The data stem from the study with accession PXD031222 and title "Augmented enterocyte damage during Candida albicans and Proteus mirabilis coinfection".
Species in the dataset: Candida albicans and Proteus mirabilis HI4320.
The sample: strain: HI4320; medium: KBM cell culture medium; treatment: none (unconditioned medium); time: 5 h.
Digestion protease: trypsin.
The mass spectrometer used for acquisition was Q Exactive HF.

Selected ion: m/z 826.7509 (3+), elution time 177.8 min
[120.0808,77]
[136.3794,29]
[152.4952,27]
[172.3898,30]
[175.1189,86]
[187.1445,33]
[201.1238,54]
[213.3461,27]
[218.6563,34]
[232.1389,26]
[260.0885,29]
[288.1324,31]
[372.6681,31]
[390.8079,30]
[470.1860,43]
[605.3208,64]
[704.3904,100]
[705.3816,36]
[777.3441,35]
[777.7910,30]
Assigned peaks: 175.1189 (y1 +R), 605.3208 (y5), 704.3904 (y6 +V), 470.1860 (b5), 777.3441 (b8 +VAH), 201.1238 (int VT), 260.0885 (int SDG), 120.0808 (imm(F))
Assignment: (-17.03)-QVSDGVAHIHASFNNTIVTITDR (low)
Precursor neutral mass: 2477.231 Da